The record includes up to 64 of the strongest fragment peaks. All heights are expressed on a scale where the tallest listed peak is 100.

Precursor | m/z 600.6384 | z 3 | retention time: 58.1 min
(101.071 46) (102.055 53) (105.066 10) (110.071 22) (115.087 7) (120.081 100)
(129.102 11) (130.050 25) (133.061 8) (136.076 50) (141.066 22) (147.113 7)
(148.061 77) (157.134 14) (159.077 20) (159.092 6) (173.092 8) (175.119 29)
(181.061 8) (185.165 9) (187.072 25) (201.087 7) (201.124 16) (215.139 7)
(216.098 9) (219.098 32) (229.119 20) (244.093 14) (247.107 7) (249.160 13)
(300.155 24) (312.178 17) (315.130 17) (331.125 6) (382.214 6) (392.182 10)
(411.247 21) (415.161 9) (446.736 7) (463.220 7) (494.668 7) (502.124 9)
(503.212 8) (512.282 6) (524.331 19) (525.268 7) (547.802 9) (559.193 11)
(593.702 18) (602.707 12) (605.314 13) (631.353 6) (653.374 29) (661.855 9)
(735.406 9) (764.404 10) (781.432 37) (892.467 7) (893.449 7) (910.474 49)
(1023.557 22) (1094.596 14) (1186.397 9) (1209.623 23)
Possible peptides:
  ADQYLDALEQEIVHR [99%]
Chemical formula: C78H122N22O27
Precursor mass error: +4.7 ppm
Cleavages seen: 13 of 14
Order taken from the database: A1-D2
Matched peaks: 175.119 is y1+, 312.178 is y2+, 411.247 is y3+, 524.331 is y4+, 653.374 is y5+, 781.432 is y6+, 910.474 is y7+, 1023.557 is y8+, 512.282 is y8++, 1094.596 is y9+, 547.802 is y9++, 1209.623 is y10+, 605.314 is y10++, 661.855 is y11++, 187.072 is b2+, 315.130 is b3+, 764.404 is y6-NH3+, 382.214 is y6-H2O++, 892.467 is y7-H2O+, 893.449 is y7-NH3+, 446.736 is y7-H2O++, 159.077 is a2+, 201.124 is int. LD-CO, 216.098 is int. DQ-CO, 229.119 is int. LD, 244.093 is int. DQ, 300.155 is int. LDA, 392.182 is int. YLD, 463.220 is int. YLDA, 101.071 is imm Q, 102.055 is imm E, 110.071 is imm H, 136.076 is imm Y

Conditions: The protease used was trypsin. For these spectra the fragmentation method was HCD.